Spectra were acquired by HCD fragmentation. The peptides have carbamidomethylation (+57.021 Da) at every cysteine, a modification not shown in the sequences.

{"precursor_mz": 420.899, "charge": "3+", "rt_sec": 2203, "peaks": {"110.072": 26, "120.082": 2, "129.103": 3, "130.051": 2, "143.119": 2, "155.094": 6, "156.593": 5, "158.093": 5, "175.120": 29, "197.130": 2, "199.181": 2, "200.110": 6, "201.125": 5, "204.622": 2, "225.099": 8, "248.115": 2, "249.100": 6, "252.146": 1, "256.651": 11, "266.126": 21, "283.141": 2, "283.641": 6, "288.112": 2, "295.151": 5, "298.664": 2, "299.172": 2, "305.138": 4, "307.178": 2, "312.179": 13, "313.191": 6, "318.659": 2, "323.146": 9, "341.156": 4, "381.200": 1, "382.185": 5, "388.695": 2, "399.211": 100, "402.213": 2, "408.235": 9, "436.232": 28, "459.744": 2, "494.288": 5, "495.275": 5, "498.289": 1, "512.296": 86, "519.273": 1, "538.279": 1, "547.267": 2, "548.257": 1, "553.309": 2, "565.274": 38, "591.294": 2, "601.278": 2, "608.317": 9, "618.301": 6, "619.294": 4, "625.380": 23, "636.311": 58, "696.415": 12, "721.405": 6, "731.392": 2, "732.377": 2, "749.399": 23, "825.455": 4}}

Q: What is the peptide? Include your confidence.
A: {"HQGLEALLSHR": 0.99}

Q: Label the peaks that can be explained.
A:
110.072 → Imm-H
156.593 → y2^2
158.093 → y1-NH3
175.120 → y1
200.110 → y3^2
201.125 → internal-LS
225.099 → internal-SH
248.115 → b2-H2O
249.100 → b2-NH3
256.651 → y4^2
266.126 → b2
283.141 → b5^2
295.151 → a3
299.172 → internal-QGL
305.138 → b3-H2O
312.179 → y2
313.191 → y5^2
318.659 → b6^2
323.146 → b3
381.200 → y3-H2O
382.185 → y3-NH3
399.211 → y3
408.235 → a4
436.232 → b4
494.288 → y4-H2O
498.289 → y9^2
512.296 → y4
547.267 → b5-H2O
553.309 → y10-H2O^2
565.274 → b5
608.317 → a6
618.301 → b6-H2O
625.380 → y5
636.311 → b6
696.415 → y6
721.405 → a7
731.392 → b7-H2O
732.377 → b7-NH3
749.399 → b7
825.455 → y7

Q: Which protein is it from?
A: Alpha-1,4-N-acetylglucosaminyltransferase (A4GNT, Q9UNA3), residues 39 to 49.

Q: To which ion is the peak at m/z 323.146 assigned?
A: Assignment for m/z 323.146: b3, i.e. the first 3 residues (HQG), charge 1+.

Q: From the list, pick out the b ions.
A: b2, b3, b4, b5, b6 and b7.

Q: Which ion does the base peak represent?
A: The peak at m/z 399.211 comes from y3, that is, the last 3 residues (SHR), charge 1+.